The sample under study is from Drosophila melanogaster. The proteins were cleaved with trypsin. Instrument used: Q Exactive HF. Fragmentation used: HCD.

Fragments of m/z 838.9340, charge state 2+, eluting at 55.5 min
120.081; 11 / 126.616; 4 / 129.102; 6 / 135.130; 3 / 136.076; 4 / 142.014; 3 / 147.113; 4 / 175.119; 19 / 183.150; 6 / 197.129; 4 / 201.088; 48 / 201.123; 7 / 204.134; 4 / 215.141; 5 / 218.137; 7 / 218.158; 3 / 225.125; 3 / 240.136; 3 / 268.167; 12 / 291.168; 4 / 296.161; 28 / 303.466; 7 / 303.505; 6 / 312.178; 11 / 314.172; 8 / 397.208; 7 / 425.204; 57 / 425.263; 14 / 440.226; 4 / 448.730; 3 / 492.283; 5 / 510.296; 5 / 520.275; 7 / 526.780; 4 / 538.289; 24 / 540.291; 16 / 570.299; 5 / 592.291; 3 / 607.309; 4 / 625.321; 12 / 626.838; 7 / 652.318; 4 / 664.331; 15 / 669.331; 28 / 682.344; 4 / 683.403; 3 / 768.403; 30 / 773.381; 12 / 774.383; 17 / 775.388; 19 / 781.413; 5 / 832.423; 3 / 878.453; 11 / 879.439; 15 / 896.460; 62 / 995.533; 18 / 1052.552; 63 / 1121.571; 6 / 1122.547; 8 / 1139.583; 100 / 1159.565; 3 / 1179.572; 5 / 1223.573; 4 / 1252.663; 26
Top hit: (-17.03)-QLAELSGVQVEDLHR (prob. 0.99)
Modified residues: cyclisation to pyroglutamate on the N-terminus; Calculated mass: 1675.8529 Da; Error: +0.3 ppm; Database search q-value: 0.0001; Protein match: Isoleucine--tRNA ligase, cytoplasmic (IleRS, Q8MSW0); Location: 495-509; Protein's organism: Drosophila melanogaster; Stretches of unproven order: Q1-L2
Fragment matches: y1 175.12, y2 312.18, y3 425.26, y4 540.29, y5 669.33, y6 768.40, y7 896.46, y7^2+ 448.73, y8 995.53, y9 1052.55, y9^2+ 526.78, y10 1139.58, y10^2+ 570.30, y11 1252.66, y11^2+ 626.84, b2 225.13, b3 296.16, b4 425.20, b5 538.29, b6 625.32, b7 682.34, b8 781.41, y7-H2O 878.45, y7-NH3 879.44, y7-NH3^2+ 440.23, y10-H2O 1121.57, y10-NH3 1122.55, b5-H2O 520.28, b6-H2O 607.31, b7-H2O 664.33, a2 197.13, a3 268.17, a4 397.21, a5 510.30, int(AE) 201.09, int(LS) 201.12, int(LAE) 314.17